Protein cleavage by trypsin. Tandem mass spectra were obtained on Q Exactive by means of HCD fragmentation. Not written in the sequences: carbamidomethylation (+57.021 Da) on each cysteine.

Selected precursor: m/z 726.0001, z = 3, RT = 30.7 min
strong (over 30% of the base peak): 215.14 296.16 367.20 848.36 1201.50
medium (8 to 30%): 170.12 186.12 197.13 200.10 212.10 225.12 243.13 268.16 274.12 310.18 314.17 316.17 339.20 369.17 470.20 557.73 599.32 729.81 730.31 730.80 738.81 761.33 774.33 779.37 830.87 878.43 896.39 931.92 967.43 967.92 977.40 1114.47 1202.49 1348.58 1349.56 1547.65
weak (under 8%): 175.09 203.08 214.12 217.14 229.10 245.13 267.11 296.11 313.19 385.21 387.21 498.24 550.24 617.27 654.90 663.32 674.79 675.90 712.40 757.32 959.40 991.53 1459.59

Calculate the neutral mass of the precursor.
2174.978 Da, found by subtracting 1.00728 from the m/z and multiplying the difference by 3.

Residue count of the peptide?
The peptide is 19 residues long.

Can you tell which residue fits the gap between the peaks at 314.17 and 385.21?
Peak-to-peak difference 71.04; matches alanine (A), residue mass 71.04.

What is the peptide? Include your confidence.
EIAAMLAQFSHESGSFCYK [99%]

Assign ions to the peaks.
310.18 y2, 470.20 y3, 617.27 y4, 761.33 y6, 848.36 y7, 977.40 y8, 1114.47 y9, 557.73 y9^2, 1201.50 y10, 1348.58 y11, 674.79 y11^2, 738.81 y12^2, 1547.65 y13, 774.33 y13^2, 830.87 y14^2, 896.39 y15^2, 931.92 y16^2, 967.43 y17^2, 243.13 b2, 314.17 b3, 385.21 b4, 959.40 y8-H2O, 1459.59 y12-NH3, 729.81 y12-H2O^2, 730.31 y12-NH3^2, 225.12 b2-H2O, 296.16 b3-H2O, 367.20 b4-H2O, 498.24 b5-H2O, 215.14 a2, 175.09 AM-CO internal, 200.10 AQ internal, 203.08 AM internal, 217.14 ML-CO internal, 245.13 ML internal, 267.11 HE internal, 274.12 AAM internal, 313.19 LAQ internal, 316.17 AML internal, 387.21 IAAM internal, 730.80 y12-NH3^2 iso1, 967.92 y17^2 iso1

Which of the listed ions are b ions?
b2, b3 and b4.

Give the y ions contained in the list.
y2, y3, y4, y6, y7, y8, y9, y10, y11, y12, y13, y14, y15, y16 and y17.

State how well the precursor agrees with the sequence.
Calc. m/z 725.9994, error +0.9 ppm.

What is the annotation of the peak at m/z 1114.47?
m/z 1114.47 represents y9, namely the last 9 residues (HESGSFCYK), charge 1+.